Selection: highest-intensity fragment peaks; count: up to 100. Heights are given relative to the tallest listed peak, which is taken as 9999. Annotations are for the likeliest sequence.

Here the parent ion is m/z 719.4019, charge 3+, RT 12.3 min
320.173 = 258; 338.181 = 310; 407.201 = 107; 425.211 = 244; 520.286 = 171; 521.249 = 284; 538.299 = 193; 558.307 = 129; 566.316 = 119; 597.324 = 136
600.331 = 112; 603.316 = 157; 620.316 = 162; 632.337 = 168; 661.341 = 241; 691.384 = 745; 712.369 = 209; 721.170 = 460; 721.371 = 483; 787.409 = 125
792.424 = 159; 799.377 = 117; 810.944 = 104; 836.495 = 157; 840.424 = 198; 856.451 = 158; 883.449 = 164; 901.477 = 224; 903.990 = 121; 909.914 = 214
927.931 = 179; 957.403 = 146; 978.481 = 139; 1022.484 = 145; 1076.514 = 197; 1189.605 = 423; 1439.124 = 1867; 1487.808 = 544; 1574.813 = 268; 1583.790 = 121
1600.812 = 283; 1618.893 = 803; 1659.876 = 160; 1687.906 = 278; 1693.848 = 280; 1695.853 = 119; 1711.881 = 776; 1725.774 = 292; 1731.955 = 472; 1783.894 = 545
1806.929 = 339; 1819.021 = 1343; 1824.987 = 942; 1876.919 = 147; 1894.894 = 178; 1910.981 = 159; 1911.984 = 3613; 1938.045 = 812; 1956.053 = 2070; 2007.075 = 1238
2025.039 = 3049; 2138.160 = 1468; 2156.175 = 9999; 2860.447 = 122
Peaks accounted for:
* 320.173 = b3-H2O
* 338.181 = b3
* 407.201 = b4-H2O
* 425.211 = b4
* 520.286 = b5-H2O
* 538.299 = b5
* 566.316 = b12-H2O 2+
* 632.337 = b13 2+
* 836.495 = b8
* 840.424 = b16-NH3 2+
* 883.449 = b17-H2O 2+
* 901.477 = y17-NH3 2+
* 1189.605 = y10-NH3
* 1618.893 = y15
* 1731.955 = y16
* 1783.894 = b17
* 1819.021 = y17
* 1911.984 = b18
* 1938.045 = y18-H2O
* 1956.053 = y18
* 2007.075 = b19-H2O
* 2156.175 = prec
Proposed peptide: SLHSIGKIGGAQNRNYSKLL
Reliability: 90%
Could also be: none
Molecular formula: C94H158N30O28
Calculated monoisotopic mass: 2155.1862 Da
Error: -1.1 ppm
Intensity explained: 59%
Cleavages seen: 8 of 19
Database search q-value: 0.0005
From protein: Macrophage migration inhibitory factor (Mif, P34884)
Position in protein: 61-80
Protein's organism: Mus musculus
Observed mass: 2155.184 Da
Stretches of unproven order: S1-L2, G6-I8, G9-N13, R14-S17

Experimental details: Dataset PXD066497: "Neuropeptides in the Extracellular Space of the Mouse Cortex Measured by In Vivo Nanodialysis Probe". Organism(s): Mus musculus. Neuropeptides in the extracellular space of mouse primary somatosensory cortex were sampled in vivo with a membrane-free silicon nanodialysis probe and analysed by LC-MS (DDA-PASEF discovery, PRM-PASEF targeted). Somatosensory cortex tissue extracts were analysed by DDA to build a spectral library and to compare peptides with local mRNA expression. Sample preparation did not include digestion with a protease. MS used: timsTOF Pro.